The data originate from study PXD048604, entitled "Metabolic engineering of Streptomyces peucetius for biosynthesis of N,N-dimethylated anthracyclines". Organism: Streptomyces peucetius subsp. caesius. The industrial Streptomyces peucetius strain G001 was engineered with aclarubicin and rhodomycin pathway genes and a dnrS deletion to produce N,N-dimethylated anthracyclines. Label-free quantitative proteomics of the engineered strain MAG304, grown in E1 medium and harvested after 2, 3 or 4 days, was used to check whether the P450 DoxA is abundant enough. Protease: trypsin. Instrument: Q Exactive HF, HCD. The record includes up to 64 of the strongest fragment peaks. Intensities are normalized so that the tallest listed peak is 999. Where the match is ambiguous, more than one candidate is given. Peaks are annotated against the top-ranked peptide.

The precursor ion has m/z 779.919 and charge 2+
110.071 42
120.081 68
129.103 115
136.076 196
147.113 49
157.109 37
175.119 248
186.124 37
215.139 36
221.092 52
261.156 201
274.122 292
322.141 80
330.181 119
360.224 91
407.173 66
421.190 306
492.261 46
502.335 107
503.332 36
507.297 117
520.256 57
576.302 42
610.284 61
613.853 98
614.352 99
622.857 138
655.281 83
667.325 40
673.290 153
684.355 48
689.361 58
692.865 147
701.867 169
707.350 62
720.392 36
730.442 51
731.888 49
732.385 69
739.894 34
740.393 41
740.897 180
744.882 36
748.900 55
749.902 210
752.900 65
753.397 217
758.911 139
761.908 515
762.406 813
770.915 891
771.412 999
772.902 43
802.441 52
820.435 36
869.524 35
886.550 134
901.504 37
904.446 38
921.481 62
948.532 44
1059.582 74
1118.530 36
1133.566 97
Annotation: 175.119 y1+ +R; 502.335 y4+ +ITL; 730.442 y6+ +VE; 886.550 y7+ +R; 622.857 y10++ +RSD; 673.290 b6+; 692.865 b12++; 157.109 y1-H2O+; 614.352 y5-NH3+; 869.524 y7-NH3+; 613.853 y10-H2O++; 655.281 b6-H2O+; 520.256 b9-H2O++; 684.355 b12-NH3++; 770.915 prec-H2O++; 771.412 prec-NH3++
First choice: QADRSDRVEITLR
Confidence in the match: 0.90
PTMs: none | Molecular formula: C63H111N23O23 | Matched intensity: 38% | Bonds covered: 5 of 12 | From protein: Ribosome hibernation promoting factor (raiA, A0ABY6I600) | Position in protein: 51-63